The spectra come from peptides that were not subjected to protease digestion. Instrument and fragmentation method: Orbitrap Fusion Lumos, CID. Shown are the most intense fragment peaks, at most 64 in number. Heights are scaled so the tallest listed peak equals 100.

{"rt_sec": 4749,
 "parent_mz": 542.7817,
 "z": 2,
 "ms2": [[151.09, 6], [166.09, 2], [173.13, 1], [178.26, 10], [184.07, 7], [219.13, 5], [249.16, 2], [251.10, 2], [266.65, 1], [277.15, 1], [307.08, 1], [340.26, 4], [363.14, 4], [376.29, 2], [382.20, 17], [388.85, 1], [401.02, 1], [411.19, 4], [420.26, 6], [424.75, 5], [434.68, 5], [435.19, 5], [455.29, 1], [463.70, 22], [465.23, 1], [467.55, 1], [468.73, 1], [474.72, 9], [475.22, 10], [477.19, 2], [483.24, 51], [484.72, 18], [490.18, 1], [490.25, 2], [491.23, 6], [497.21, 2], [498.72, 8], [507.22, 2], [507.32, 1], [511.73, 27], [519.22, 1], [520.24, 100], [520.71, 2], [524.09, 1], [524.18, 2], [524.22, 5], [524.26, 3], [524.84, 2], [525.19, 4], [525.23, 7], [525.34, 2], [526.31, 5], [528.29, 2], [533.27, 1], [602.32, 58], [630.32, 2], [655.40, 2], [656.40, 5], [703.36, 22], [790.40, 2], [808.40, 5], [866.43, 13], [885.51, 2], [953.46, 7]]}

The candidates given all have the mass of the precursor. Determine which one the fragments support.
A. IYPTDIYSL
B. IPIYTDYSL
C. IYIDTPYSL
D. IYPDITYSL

The answer is D, IYPDITYSL. How many b and y ions does each candidate match? 7 for A, 5 for B, 7 for C and 9 for D.

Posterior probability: 0.99
Ion assignments: b(5) at 602.32; y(4) at 483.24; b(6) at 703.36; y(3) at 382.20; b(7) at 866.43; b(8) at 953.46; y(2) at 219.13; y(7) at 808.40; y(7)-H2O at 790.40; a(2) at 249.16; b(2) at 277.15; y(4)-H2O at 465.23